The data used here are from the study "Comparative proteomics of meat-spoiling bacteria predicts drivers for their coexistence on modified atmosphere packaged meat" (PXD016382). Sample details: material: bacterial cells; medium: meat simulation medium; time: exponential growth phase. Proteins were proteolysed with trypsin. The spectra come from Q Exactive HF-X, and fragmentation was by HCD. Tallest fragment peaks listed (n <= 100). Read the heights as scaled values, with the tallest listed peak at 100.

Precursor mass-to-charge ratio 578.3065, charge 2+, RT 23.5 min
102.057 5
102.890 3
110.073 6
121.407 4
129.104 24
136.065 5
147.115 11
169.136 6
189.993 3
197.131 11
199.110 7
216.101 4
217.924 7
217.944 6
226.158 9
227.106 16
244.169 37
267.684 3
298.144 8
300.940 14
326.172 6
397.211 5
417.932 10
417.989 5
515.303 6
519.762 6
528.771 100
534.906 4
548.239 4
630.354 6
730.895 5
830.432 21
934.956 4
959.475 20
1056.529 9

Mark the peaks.
147.115 is y1; 244.169 is y2; 630.354 is y5; 830.432 is y7; 959.475 is y8; 1056.529 is y9; 528.771 is y9²⁺; 197.131 is b2; 326.172 is b3; 397.211 is b4; 129.104 is y1-H2O; 226.158 is y2-H2O; 519.762 is y9-H2O²⁺; 169.136 is a2; 199.110 is int PE-CO; 227.106 is int PE; 298.144 is int PEA; 102.057 is immonium E

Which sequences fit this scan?
- VPEAEEEKPK, 0.99